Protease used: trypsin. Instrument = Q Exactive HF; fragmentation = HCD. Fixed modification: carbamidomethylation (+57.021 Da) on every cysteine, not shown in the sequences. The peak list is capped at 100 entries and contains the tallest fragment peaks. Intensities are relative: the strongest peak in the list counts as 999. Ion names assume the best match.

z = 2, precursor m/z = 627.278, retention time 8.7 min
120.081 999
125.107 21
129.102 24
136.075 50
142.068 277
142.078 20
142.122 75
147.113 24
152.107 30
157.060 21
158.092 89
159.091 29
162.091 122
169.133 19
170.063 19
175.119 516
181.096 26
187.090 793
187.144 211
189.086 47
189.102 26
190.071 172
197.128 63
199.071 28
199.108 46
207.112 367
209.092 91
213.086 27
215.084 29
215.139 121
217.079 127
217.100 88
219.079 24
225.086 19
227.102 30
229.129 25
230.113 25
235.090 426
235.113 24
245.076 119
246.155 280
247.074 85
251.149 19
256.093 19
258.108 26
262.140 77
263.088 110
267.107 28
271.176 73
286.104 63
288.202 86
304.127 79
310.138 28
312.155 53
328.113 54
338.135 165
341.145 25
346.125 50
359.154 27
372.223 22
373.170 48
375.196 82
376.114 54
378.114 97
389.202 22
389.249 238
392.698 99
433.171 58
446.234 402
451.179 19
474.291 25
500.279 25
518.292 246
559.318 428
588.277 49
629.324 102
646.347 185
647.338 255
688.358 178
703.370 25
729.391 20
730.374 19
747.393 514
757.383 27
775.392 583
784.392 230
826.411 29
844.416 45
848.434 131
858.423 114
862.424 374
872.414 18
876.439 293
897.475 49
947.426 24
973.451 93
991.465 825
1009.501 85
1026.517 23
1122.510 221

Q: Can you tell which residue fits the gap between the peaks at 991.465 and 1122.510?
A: The match is methionine (M): gap 131.045, residue mass 131.040.

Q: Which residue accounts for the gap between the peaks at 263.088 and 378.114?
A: Peak-to-peak difference 115.026; matches aspartate (D), residue mass 115.027.

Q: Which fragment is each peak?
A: y1-NH3 (158.092) | y1 (175.119) | a2 (235.090) | b2-H2O (245.076) | b2 (263.088) | y2-NH3 (271.176) | y2 (288.202) | internal DET-H2O (328.113) | internal ETQ-H2O (341.145) | internal DET (346.125) | internal ETQ (359.154) | y3-NH3 (372.223) | internal MDE (376.114) | b3 (378.114) | y3 (389.249) | y4-H2O (500.279) | y4 (518.292) | y5-NH3 (629.324) | y5 (646.347) | y6-H2O (729.391) | y6-NH3 (730.374) | y6 (747.393) | y7-H2O (858.423) | y7 (876.439) | y8-H2O (973.451) | y8 (991.465) | y9 (1122.510)

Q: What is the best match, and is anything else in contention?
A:
1) MMDETQETLR (0.99)

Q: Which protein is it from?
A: non-specific serine/threonine protein kinase (PPK2, Q9FK52), residues 653 to 662; number of other genes with the same peptide: 2.

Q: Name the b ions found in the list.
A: b2 and b3.

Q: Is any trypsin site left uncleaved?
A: There are none.

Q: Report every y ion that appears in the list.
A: y1, y2, y3, y4, y5, y6, y7, y8 and y9.